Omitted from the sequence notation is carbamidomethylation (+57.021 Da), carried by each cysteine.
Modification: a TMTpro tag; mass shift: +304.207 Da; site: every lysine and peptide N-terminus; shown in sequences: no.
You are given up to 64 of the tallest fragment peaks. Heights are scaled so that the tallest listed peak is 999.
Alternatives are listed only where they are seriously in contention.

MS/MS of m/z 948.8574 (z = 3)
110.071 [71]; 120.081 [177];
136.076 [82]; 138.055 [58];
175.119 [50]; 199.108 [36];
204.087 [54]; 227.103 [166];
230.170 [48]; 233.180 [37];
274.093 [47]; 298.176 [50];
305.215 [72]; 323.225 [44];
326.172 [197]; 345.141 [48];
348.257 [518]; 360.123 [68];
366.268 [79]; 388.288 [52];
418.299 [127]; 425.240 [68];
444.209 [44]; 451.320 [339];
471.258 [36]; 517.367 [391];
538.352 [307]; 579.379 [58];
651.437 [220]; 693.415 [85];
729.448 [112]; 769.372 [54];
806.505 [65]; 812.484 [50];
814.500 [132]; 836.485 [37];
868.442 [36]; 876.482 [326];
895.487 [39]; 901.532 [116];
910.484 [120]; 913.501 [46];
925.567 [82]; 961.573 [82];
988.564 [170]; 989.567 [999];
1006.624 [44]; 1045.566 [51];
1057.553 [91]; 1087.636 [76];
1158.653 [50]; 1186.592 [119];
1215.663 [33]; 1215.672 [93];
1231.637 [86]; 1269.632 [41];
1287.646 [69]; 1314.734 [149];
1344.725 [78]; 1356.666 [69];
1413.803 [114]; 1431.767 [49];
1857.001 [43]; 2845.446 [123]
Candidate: LVPDM(ox)IPEVVSEQVSSYLSK (99%)
Molecular formula: C115[13C]14H212N24[15N]4O40S
Mass error: +0.6 ppm
Backbone bonds with an ion: 16 of 19
Stretches of unproven order: P3-D4, P7-E8, E12-Q13
Identified fragments:
m/z 989.567: b6
m/z 517.367: b2
m/z 451.320: y1
m/z 876.482: b5
m/z 538.352: y2
m/z 651.437: y3
m/z 326.172: PEV internal
m/z 988.564: y6
m/z 227.103: PE internal
m/z 1314.734: b9
m/z 814.500: y4
m/z 418.299: b1
m/z 901.532: y5
m/z 1413.803: b10
m/z 729.448: b4
m/z 136.076: imm Y
m/z 925.567: b6-CH4SO
m/z 961.573: a6
m/z 1344.725: y9
m/z 1087.636: y7
m/z 305.215: intact tag
m/z 360.123: PDM(ox) internal
m/z 425.240: PEVV internal
m/z 812.484: b5-CH4SO
m/z 1431.767: y10
m/z 345.141: SEQ internal
m/z 444.209: VSEQ internal
m/z 1857.001: b14
m/z 199.108: PE-CO internal
m/z 1215.663: b8

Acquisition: The sample is from Rattus norvegicus. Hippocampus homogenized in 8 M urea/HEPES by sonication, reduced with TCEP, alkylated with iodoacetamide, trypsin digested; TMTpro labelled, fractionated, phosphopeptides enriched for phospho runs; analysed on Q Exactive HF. Sample conditions: material: hippocampus; time: aged (70 weeks old at start); tmt mix: ethanol gavage and water gavage rats; fraction: 8. enzyme=trypsin. Data acquired on Q Exactive HF.